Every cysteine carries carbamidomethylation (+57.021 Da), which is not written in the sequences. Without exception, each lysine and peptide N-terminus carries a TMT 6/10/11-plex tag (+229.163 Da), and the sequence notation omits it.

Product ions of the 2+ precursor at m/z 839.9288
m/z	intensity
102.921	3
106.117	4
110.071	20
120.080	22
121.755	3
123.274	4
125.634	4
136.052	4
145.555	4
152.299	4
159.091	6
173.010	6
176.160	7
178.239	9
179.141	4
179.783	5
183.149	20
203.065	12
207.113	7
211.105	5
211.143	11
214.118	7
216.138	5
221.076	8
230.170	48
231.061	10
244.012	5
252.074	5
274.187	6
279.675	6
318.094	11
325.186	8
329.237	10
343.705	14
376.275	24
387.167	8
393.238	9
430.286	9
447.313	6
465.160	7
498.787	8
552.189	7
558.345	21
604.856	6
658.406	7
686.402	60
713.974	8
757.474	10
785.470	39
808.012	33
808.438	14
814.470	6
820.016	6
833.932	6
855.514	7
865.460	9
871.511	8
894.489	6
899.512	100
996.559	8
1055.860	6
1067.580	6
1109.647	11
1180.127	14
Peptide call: VTQQVNPIFSDDS (99%)
PTMs: only the fixed ones
Formula: C70[13C]4H116N17[15N]O26
Precursor mass error: +1.1 ppm
Explained intensity: 57%
From protein: GMP reductase (GMPR2, A0ABI8A1I7)
Protein positions: 308-320
Taxon: Felis catus
Precursor neutral mass: 1677.843 Da
Order not fixed by the main ion series: F9-D11, D12-S13
Peak assignments: b6 (899.512); b4 (686.402); intact tag (230.170); b5 (785.470); imm F (120.080); b3 (558.345); internal-PI-CO (183.149); y2-H2O (203.065); y3-H2O (318.094); b8 (1109.647); internal-PI (211.143); a5 (757.474); b1 (329.237); internal-DD (231.061); b2 (430.286); internal-NPI (325.186); y2 (221.076); b7 (996.559); internal-VN (214.118); internal-FSDD (465.160); a4 (658.406); y5-H2O (552.189)

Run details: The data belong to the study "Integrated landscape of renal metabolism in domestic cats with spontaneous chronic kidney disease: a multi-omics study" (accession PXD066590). Organism of origin: Felis catus. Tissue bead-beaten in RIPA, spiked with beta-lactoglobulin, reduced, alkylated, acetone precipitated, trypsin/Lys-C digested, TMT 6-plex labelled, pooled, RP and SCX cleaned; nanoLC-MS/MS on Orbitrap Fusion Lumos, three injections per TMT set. Experimental condition: material: kidney cortex. enzyme=trypsin. Source instrument: Orbitrap Fusion Lumos.